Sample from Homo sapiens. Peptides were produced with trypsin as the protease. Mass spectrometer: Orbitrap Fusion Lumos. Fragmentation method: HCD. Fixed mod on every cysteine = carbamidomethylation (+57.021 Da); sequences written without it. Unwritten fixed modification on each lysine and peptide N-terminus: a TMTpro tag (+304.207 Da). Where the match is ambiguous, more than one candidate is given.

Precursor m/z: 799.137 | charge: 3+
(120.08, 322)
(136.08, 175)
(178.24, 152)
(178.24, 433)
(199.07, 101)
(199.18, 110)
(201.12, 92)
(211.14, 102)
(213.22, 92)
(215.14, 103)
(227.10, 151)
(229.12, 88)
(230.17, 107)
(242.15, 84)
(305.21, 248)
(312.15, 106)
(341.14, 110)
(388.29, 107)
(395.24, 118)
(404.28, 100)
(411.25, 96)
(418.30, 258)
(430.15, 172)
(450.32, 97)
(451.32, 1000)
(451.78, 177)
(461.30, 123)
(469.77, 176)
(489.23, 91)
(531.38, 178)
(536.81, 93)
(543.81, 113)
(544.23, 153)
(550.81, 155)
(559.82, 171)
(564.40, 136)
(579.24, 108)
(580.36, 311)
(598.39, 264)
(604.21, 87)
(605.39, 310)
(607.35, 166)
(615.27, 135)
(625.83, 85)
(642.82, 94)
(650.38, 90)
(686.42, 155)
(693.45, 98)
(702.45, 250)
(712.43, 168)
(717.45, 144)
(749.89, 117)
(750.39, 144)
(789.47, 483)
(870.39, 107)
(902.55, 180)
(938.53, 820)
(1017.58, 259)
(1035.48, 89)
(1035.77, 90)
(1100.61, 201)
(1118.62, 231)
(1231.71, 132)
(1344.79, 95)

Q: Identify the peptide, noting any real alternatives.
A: ILEEIDTLILPENFK
Estimated confidence: confident

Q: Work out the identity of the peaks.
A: immonium F 120.08 | int. ID-CO 201.12 | int. LP 211.14 | int. TL 215.14 | int. PE 227.10 | int. ID 229.12 | intact tag 305.21 | int. PEN 341.14 | b1 418.30 | y1 451.32 | y5++ 469.77 | b2 531.38 | y2 598.39 | y3 712.43 | b4 789.47 | b5 902.55 | y5 938.53 | b6 1017.58 | b7-H2O 1100.61 | b7 1118.62 | b8 1231.71 | b9 1344.79

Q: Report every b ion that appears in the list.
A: b1, b2, b4, b5, b6, b7, b8 and b9.

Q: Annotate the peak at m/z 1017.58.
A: The signal at m/z 1017.58 is annotated b6: the first 6 residues (ILEEID), charge 1+.

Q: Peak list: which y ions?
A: y1, y2, y3 and y5.